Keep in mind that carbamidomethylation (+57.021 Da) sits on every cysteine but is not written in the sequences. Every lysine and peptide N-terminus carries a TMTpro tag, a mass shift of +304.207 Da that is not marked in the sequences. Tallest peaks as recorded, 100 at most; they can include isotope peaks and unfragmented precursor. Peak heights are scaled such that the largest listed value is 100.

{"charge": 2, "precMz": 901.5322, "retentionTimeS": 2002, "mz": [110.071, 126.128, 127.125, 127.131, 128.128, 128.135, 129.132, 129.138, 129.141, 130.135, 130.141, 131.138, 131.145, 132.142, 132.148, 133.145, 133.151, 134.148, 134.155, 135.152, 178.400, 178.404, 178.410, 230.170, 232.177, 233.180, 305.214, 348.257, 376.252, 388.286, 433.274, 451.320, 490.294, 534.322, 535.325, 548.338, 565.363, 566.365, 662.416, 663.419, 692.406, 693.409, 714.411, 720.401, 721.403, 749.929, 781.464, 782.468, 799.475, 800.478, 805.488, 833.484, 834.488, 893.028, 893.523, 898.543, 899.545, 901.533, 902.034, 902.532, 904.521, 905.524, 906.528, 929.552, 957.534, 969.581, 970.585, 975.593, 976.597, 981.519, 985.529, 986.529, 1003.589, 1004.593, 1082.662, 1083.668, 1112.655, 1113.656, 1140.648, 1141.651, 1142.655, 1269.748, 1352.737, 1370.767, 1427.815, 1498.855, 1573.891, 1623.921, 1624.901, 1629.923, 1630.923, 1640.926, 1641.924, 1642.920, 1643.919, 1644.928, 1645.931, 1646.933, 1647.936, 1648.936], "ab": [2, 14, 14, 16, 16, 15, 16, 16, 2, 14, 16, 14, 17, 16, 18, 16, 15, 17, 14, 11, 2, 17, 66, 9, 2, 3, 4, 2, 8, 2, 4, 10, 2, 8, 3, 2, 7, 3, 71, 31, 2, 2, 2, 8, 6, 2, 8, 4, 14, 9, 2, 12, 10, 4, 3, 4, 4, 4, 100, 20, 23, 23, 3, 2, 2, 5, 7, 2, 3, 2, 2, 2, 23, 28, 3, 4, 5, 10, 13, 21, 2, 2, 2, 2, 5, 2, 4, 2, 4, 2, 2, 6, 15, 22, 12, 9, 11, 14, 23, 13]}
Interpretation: AGTWLAVHPNK
Conf.: very high, 99%
Runners-up: n/a
Monoisotopic mass: 1801.0496 Da | Mass error: +0.1 ppm | Organism: Homo sapiens | Residues whose order the peaks leave open: none
Annotated peaks: 110.071 immonium H, 126.128 tag reporter, 127.125 tag reporter, 127.131 tag reporter, 128.128 tag reporter, 128.135 tag reporter, 129.132 tag reporter, 129.138 tag reporter, 129.141 tag reporter, 130.135 tag reporter, 130.141 tag reporter, 131.138 tag reporter, 131.145 tag reporter, 132.142 tag reporter, 132.148 tag reporter, 133.145 tag reporter, 133.151 tag reporter, 134.148 tag reporter, 134.155 tag reporter, 135.152 tag reporter, 305.214 intact tag, 348.257 a1, 376.252 b1, 433.274 b2, 451.320 y1, 534.322 b3, 535.325 b3+i, 548.338 y2-NH3, 565.363 y2, 566.365 y2+i, 662.416 y3, 663.419 y3+i, 692.406 a4, 720.401 b4, 721.403 b4+i, 781.464 y4-H2O, 782.468 y4-H2O+i, 799.475 y4, 800.478 y4+i, 805.488 a5, 833.484 b5, 834.488 b5+i, 893.028 precursor-NH3²⁺, 893.523 precursor-NH3²⁺+i, 898.543 y5, 899.545 y5+i, 901.533 precursor²⁺, 904.521 b6, 905.524 b6+i, 906.528 b6+2i, 969.581 y6, 975.593 a7, 976.597 a7+i, 1003.589 b7, 1004.593 b7+i, 1082.662 y7, 1112.655 a8, 1140.648 b8

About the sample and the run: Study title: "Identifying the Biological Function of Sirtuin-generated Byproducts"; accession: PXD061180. The sample was sourced from Homo sapiens. Digestion of the proteins employed trypsin. These are HCD spectra acquired on Orbitrap Fusion Lumos.